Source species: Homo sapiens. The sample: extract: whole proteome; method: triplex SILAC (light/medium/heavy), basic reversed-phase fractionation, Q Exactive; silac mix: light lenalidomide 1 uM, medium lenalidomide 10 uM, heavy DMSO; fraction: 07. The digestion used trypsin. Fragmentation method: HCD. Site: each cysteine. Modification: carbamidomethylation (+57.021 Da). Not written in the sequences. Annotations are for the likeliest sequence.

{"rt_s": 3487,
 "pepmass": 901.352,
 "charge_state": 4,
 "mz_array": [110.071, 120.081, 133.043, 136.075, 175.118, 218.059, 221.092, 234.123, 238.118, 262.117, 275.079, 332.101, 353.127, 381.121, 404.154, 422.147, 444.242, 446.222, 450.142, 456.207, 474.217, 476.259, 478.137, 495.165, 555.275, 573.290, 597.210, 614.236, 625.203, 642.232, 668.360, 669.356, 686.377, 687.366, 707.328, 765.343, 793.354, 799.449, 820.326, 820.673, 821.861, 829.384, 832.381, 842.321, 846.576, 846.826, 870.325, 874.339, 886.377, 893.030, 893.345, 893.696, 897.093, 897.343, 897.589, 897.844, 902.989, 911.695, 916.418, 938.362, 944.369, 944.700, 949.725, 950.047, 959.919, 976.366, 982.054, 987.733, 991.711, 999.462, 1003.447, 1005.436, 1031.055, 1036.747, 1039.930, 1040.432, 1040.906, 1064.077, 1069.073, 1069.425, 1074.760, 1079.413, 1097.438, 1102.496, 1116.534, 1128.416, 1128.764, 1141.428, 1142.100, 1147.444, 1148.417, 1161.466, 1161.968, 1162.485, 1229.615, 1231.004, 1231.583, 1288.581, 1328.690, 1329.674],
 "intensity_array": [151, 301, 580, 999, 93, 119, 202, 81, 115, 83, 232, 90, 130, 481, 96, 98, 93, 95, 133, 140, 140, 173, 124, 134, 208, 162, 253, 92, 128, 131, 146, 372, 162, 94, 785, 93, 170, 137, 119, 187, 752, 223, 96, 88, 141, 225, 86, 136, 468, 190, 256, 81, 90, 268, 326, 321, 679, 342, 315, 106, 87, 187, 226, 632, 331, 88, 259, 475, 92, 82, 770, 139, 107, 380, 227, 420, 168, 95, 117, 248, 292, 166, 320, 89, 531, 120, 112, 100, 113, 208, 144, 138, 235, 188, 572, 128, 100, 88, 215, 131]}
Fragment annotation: 175.118 [y1 +R], 476.259 [y4 +PGF], 707.328 [y12²⁺], 793.354 [y14²⁺ +GD], 821.861 [y15²⁺ +G], 886.377 [y16²⁺ +E], 959.919 [y17²⁺ +F], 1039.930 [y18²⁺ +C], 1097.438 [y19²⁺ +D], 1161.466 [y20²⁺ +Q], 911.695 [y24³⁺], 987.733 [y26³⁺ +NN], 1036.747 [y27³⁺ +F], 1074.760 [y28³⁺ +N], 221.092 [b2 +YG], 381.121 [b3 +C], 495.165 [b4 +N], 642.232 [b5 +F], 870.325 [b7 +NN], 832.381 [y7-NH3], 478.137 [b4-NH3], 625.203 [b5-NH3], 353.127 [a3], 614.236 [a5], 842.321 [a7], 897.093 [p-NH3⁴⁺], 275.079 [int. GGC], 332.101 [int. GCN], 422.147 [int. CNF], 110.071 [immonium H], 120.081 [immonium F], 133.043 [immonium C(cam)], 136.075 [immonium Y], 897.343 [p-NH3⁴⁺+i], 897.589 [p-NH3⁴⁺+2i], 897.844 [p-NH3⁴⁺+3i], 1040.432 [y18²⁺+i], 1161.968 [y20²⁺+i]
Putative IDs:
* YGCNFNNGGCHQDCFEGGDGSFLCGCRPGFR (high, 99%)
Modified residues: only the fixed ones
Formula: C148H208N48O49S5
Bonds covered: 15 of 30
Protein: Complement component C1q receptor (CD93, Q9NPY3)
Location: 262-292
Taxon: Homo sapiens